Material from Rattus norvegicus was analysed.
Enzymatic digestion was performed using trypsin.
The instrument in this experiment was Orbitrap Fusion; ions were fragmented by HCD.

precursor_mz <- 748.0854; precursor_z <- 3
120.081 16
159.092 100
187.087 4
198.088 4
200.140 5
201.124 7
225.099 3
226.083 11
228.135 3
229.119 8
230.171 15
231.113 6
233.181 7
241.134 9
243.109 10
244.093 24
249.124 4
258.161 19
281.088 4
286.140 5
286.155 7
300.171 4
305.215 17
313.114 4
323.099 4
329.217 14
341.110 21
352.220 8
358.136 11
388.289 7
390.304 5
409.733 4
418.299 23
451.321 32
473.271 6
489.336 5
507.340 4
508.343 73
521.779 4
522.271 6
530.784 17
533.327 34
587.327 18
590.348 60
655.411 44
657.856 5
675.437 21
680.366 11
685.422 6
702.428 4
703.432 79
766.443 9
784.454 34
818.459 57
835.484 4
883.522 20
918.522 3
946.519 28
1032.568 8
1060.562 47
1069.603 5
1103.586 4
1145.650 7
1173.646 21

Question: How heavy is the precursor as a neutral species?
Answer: The expression (m/z − 1.00728) × 3 evaluates to 2241.234 Da.

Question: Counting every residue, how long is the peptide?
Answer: The peptide is 14 residues long.

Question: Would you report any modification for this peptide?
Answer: Yes, modified as follows: a TMTpro tag on the N-terminus and a TMTpro tag on K14.

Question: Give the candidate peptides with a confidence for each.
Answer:
1) [TMTpro]-LDGIDQNLWVEFGK[TMTpro] (high)

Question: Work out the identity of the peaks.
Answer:
| m/z | ion |
|---|---|
| 120.081 | F immonium |
| 159.092 | W immonium |
| 200.140 | NL-CO internal |
| 201.124 | ID-CO internal |
| 228.135 | NL internal |
| 229.119 | ID internal |
| 243.109 | QN internal |
| 244.093 | DQ internal |
| 258.161 | WV-CO internal |
| 286.140 | DGI internal |
| 286.155 | WV internal |
| 300.171 | LW internal |
| 305.215 | intact tag |
| 358.136 | DQN internal |
| 390.304 | a1 |
| 418.299 | b1 |
| 451.321 | y1 |
| 508.343 | y2 |
| 533.327 | b2 |
| 590.348 | b3 |
| 655.411 | y3 |
| 675.437 | a4 |
| 685.422 | b4-H2O |
| 703.432 | b4 |
| 766.443 | y4-H2O |
| 784.454 | y4 |
| 818.459 | b5 |
| 883.522 | y5 |
| 918.522 | a6 |
| 946.519 | b6 |
| 1032.568 | a7 |
| 1060.562 | b7 |
| 1069.603 | y6 |
| 1145.650 | a8 |
| 1173.646 | b8 |

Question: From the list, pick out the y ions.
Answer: y1, y2, y3, y4, y5 and y6.

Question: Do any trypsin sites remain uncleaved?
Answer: Missed sites: 0.

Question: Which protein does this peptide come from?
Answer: Kynurenine--oxoglutarate transaminase 1 (Kyat1, Q08415), residues 10 to 23 (other genes whose proteins hold it: 1).